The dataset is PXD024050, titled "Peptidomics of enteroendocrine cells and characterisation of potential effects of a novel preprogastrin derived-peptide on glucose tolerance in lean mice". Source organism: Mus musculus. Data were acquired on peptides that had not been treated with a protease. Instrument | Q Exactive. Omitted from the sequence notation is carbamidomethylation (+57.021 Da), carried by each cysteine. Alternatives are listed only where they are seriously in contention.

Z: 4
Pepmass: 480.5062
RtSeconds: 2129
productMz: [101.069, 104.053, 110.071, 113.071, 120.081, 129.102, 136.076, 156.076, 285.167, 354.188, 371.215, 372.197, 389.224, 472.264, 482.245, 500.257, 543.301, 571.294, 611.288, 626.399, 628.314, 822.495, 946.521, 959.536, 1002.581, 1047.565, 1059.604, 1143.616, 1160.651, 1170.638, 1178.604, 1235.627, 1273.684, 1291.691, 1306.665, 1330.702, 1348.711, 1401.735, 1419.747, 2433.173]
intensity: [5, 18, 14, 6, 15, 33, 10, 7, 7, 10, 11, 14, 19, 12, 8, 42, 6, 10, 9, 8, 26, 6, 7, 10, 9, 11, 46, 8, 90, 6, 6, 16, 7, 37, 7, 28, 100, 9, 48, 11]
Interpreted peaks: 104.053 = immonium M | 136.076 = immonium Y | 285.167 = b3 | 354.188 = b4-H2O | 372.197 = b4 | 472.264 = a5 | 482.245 = b5-H2O | 500.257 = b5 | 543.301 = a6 | 571.294 = b6 | 611.288 = b7-NH3 | 626.399 = y5 | 628.314 = b7 | 822.495 = y7-NH3 | 1002.581 = y8 | 1059.604 = y9 | 1143.616 = y10-NH3 | 1160.651 = y10 | 1273.684 = y11-H2O | 1291.691 = y11 | 1330.702 = y12-H2O | 1348.711 = y12 | 1401.735 = y13-H2O | 1419.747 = y13
Proposed peptides:
- RGASQAGMTGYGRPRQII (0.99)
Modifications: none; Chemical formula: C80H135N29O24S; Monoisotopic mass: 1917.9955 Da; Precursor mass error: +0.1 ppm; Share of listed intensity explained: 76%; Bond coverage: 9 of 17; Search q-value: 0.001; Protein match: Transgelin (Tagln, P37804); Position in protein: 183-200; Precursor neutral mass: 1917.996 Da; Stretches of unproven order: R1-A3, Y11-R13, P14-I18